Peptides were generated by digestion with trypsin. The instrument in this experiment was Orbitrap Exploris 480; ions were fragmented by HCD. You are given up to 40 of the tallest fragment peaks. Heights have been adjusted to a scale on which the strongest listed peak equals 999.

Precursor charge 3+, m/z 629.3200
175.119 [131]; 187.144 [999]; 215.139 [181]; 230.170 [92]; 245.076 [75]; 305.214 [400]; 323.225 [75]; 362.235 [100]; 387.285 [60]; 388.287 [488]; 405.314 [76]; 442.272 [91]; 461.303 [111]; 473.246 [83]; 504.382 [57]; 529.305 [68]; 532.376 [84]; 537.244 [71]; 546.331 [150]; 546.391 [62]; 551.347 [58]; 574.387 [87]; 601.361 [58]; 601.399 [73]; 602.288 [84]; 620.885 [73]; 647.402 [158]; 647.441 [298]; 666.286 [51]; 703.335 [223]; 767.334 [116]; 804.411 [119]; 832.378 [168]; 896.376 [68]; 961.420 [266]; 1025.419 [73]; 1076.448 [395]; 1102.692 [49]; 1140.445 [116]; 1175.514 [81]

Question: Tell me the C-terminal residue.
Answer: R, that is, arginine.

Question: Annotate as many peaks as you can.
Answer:
m/z 175.119: y1
m/z 187.144: a2
m/z 215.139: b2
m/z 305.214: intact tag
m/z 473.246: y4-CH4SO
m/z 537.244: y4
m/z 602.288: y5-CH4SO
m/z 647.402: int K(+304.21)VD
m/z 647.441: b3
m/z 666.286: y5
m/z 703.335: y6-CH4SO
m/z 767.334: y6
m/z 832.378: y7-CH4SO
m/z 896.376: y7
m/z 961.420: y8-CH4SO
m/z 1025.419: y8
m/z 1076.448: y9-CH4SO
m/z 1140.445: y9
m/z 1175.514: y10-CH4SO

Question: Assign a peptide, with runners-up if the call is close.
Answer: TLK(+304.21)VDEETENTM(+15.99)R
Estimated confidence: firm